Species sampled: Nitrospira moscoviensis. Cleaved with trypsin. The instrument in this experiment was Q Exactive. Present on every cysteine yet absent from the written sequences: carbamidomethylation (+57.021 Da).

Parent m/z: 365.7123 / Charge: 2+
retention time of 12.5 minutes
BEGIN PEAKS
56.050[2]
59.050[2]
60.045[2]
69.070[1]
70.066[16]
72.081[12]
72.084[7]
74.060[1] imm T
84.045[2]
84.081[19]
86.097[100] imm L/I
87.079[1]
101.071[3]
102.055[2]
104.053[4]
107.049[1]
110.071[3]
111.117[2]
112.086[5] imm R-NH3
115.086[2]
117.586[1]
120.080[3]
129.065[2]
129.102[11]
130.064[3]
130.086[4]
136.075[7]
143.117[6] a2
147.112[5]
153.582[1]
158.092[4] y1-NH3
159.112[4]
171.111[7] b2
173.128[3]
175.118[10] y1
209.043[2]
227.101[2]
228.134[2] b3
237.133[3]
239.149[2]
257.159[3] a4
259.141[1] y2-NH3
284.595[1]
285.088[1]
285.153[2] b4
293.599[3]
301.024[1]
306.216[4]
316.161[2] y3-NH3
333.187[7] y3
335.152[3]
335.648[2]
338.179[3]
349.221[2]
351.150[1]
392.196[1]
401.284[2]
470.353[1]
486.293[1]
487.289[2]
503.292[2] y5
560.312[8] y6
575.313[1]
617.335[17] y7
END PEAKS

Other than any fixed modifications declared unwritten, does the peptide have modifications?
No, none.

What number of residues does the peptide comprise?
It contains 8 residues.

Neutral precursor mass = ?
729.410 Da, obtained as 2 × (m/z − 1.00728).

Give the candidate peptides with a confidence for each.
1. LGGGIGTR (prob. 99%)

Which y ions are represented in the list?
y1, y3, y5, y6 and y7.